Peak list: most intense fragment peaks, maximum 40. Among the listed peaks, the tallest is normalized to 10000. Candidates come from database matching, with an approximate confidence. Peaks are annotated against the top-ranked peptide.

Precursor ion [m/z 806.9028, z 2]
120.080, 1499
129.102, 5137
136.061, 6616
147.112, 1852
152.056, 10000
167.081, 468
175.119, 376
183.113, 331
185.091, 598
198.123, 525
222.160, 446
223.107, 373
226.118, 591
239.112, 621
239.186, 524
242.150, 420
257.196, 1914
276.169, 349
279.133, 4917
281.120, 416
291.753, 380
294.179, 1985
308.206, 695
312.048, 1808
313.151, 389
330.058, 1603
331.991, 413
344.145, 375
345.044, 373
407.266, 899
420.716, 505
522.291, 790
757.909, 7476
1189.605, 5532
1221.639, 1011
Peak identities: {"y1 +K": 147.11, "y2 +F": 294.18, "y3 +L": 407.27, "y4 +D": 522.29, "y10": 1189.61, "b2 +KK": 257.20, "y1-H2O": 129.10, "y2-H2O": 276.17, "b2-H2O": 239.19, "b11-H3PO4": 1221.64, "p-H3PO4(2+)": 757.91, "int DDL": 344.15, "imm. F": 120.08}
Candidate peptides:
  KKS(ph)PNELVDDLFK	99%
Calculated mass: 1611.7909 Da
Error: +0.1 ppm
Matched intensity: 47%
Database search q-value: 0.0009
Protein: NSFL1 cofactor p47 (NSFL1C, Q9UNZ2)
Residues: 112-124
Observed mass: 1611.791 Da
Residues the ladder does not order: P4-D9

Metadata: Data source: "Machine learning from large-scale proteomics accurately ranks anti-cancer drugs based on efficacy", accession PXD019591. organism=Homo sapiens. Recorded for this sample: material: cancer cell line. Peptides were generated by digestion with trypsin. The peptides were measured on Q Exactive Plus.